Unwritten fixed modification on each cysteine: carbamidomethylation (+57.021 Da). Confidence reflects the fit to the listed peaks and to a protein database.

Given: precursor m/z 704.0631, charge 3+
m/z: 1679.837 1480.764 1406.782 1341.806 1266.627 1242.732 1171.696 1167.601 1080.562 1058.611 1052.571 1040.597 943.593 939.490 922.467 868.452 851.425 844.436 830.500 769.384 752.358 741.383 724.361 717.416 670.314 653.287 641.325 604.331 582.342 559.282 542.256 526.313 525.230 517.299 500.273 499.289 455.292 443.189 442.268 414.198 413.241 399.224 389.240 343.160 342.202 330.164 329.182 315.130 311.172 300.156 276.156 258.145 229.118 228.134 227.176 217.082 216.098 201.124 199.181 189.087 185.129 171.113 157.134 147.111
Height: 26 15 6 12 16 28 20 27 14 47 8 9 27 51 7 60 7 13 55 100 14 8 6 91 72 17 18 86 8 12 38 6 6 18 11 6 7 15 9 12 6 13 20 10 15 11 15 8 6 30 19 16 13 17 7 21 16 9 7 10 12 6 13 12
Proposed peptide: VQDAQQVVALDLLLSQIEK (confident, 99%)
Mods: none
Chemical formula: C93H160N24O31
Theoretical neutral mass: 2109.1681 Da
Bond coverage: 17 of 18
Protein's organism: Streptomyces rimosus
Peak annotations: 147.111 is y1 +K | 276.156 is y2 +E | 389.240 is y3 +I | 517.299 is y4 +Q | 604.331 is y5 +S | 717.416 is y6 +L | 830.500 is y7 +L | 1058.611 is y9 +DL | 1171.696 is y10 +L | 1242.732 is y11 +A | 1341.806 is y12 +V | 228.134 is b2 +VQ | 343.160 is b3 +D | 414.198 is b4 +A | 542.256 is b5 +Q | 670.314 is b6 +Q | 769.384 is b7 +V | 868.452 is b8 +V | 939.490 is b9 +A | 1052.571 is b10 +L | 1167.601 is b11 +D | 258.145 is y2-H2O | 499.289 is y4-H2O | 500.273 is y4-NH3 | 1040.597 is y9-H2O | 525.230 is b5-NH3 | 653.287 is b6-NH3 | 752.358 is b7-NH3 | 851.425 is b8-NH3 | 922.467 is b9-NH3 | 157.134 is internal-AL-CO | 171.113 is internal-VA | 185.129 is internal-AL | 199.181 is internal-LL-CO | 201.124 is internal-LS | 216.098 is internal-SQ | 227.176 is internal-LL | 229.118 is internal-LD | 300.156 is internal-ALD | 311.172 is internal-LSQ-H2O | 315.130 is internal-QDA | 329.182 is internal-LSQ | 342.202 is internal-LDL | 399.224 is internal-VALD | 413.241 is internal-ALDL | 442.268 is internal-LLSQ | 443.189 is internal-QDAQ

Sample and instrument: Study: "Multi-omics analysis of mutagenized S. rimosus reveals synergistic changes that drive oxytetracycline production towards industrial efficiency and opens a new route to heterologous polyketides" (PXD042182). Sample organism: Streptomyces rimosus subsp. rimosus. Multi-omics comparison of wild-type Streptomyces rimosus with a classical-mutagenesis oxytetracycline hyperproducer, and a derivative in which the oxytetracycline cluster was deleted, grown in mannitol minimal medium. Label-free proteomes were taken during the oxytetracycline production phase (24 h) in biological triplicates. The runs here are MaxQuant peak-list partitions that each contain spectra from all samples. Sample details: material: cells. The digesting enzyme was trypsin. Instrument | Q Exactive HF. Peaks come from MaxQuant's processed lists, in which most multiply charged fragments are given as 1+.